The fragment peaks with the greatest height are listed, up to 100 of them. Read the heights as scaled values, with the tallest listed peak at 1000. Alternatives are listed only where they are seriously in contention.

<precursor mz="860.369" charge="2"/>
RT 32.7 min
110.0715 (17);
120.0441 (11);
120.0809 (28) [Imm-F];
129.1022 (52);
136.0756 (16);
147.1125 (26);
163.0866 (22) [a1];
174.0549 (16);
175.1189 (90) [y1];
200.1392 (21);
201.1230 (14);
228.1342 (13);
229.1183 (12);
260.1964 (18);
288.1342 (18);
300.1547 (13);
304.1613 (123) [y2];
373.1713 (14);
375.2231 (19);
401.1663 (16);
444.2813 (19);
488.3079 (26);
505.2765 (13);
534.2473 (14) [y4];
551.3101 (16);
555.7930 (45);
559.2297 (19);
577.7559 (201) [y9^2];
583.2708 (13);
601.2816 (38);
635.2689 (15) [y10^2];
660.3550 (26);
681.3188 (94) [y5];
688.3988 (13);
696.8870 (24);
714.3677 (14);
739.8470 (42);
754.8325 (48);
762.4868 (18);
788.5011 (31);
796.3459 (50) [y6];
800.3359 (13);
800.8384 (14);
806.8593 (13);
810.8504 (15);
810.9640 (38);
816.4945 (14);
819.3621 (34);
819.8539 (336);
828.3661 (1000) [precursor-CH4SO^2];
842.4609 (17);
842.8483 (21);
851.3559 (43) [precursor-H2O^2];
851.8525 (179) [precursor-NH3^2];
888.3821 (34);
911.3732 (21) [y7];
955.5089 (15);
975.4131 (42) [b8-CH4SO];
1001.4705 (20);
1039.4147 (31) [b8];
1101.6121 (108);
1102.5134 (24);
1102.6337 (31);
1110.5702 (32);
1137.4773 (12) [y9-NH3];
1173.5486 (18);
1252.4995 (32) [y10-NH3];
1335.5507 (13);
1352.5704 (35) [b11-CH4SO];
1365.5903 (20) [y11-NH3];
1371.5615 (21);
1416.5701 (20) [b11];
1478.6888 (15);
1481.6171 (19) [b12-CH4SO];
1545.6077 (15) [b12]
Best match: W[Trp->Kynurenin]M[Oxidation]IDSRDDFTEER
Posterior probability: 90%
Alternatives: none found
Theoretical neutral mass: 1718.7206 Da | Bonds covered: 8 of 12 | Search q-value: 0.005 | Protein match: Succinate dehydrogenase [ubiquinone] iron-sulfur subunit, mitochondrial (SDHB, P21912) | Residues: 218-230 | Taxon: Homo sapiens

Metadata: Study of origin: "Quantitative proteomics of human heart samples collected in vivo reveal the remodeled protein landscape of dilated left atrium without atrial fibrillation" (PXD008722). The sample material stems from Homo sapiens. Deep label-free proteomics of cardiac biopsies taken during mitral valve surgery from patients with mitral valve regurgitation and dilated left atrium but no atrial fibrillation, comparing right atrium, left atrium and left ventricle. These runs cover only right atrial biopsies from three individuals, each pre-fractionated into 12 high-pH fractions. Conditions of this sample: material: right atrium biopsy; clinical group: mitral valve regurgitation; fraction: 10. The peptides result from digestion with trypsin. Instrument: Q Exactive, HCD.